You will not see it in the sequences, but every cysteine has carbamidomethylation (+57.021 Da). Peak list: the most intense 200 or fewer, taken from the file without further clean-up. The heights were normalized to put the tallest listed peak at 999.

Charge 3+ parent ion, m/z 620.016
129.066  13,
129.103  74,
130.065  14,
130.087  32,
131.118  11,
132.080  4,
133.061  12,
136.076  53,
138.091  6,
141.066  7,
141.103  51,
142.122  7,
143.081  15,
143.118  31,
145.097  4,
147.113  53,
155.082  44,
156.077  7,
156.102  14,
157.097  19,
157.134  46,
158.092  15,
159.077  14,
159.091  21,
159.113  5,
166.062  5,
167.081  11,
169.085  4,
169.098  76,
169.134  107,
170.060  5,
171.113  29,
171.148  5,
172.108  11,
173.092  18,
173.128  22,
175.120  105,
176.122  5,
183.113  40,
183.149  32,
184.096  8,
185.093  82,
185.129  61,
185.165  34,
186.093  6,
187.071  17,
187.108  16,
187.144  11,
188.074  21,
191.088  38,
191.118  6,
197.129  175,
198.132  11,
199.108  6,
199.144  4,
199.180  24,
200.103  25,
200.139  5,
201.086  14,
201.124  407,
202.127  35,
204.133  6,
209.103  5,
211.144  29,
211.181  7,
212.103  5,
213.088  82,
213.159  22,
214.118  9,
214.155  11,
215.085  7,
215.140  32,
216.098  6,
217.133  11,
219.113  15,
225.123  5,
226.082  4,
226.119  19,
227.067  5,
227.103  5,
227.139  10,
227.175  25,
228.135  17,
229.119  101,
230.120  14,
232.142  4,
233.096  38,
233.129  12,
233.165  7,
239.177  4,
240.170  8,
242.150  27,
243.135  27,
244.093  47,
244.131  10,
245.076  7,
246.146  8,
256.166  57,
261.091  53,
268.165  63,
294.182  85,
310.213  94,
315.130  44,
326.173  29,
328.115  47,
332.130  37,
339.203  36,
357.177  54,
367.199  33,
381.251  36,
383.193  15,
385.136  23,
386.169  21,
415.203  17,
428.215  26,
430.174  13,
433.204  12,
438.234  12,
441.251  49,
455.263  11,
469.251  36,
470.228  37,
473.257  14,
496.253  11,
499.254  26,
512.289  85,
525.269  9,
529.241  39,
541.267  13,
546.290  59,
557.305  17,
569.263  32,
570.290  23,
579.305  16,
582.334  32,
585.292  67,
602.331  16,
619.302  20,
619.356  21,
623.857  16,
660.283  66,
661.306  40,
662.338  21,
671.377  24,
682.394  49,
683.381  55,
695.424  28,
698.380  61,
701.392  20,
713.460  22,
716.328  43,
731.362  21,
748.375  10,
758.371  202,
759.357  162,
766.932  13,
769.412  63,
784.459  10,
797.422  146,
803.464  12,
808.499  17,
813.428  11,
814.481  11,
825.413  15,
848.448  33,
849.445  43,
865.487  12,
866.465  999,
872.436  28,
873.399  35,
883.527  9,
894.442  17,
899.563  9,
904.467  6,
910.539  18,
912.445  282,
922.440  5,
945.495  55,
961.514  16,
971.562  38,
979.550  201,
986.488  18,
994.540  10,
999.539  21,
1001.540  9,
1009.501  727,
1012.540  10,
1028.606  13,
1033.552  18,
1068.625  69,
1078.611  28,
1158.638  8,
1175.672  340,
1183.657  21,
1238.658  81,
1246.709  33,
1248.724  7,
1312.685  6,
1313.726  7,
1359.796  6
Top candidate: LDQAALAPVLPALSHWR [99%]
Molecular formula: C86H136N24O22; Calculated monoisotopic mass: 1857.0261 Da; Share of listed intensity explained: 36%; Cleavages seen: 13 of 16; Protein match: Erythronolide synthase, modules 1 and 2 (eryA4, A0ABY3YT70); Position in protein: 4234-4250
Fragment assignments: 866.465 y7, 201.124 a2, 1175.672 y10, 979.550 y8, 175.120 y1, 229.119 b2, 310.213 int. PVL, 585.292 y4, 769.412 y6, 268.165 int. APV, 698.380 y5, 256.166 int. AAL, 683.381 b7, 357.177 b3, 315.130 int. DQA, 849.445 y7-NH3, 381.251 int. LAPV, 202.127 a2 M+1, 1246.709 y11, 848.448 y7-H2O, 1078.611 y9, 499.254 b5, 428.215 b4, 159.091 Imm-W, 386.169 int. DQAA, 623.857 y11^2, 158.092 y1-NH3, 230.120 b2 M+1, 1158.638 y10-NH3, 1359.796 y12, 176.122 y1 M+1

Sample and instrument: In terms of species, the sample is from Streptomyces rimosus subsp. rimosus. Experimental condition: material: cells. The proteins underwent trypsin digestion. Spectra from Q Exactive HF. Multiply charged fragments may be listed at their singly charged m/z, since the data were charge-deconvoluted.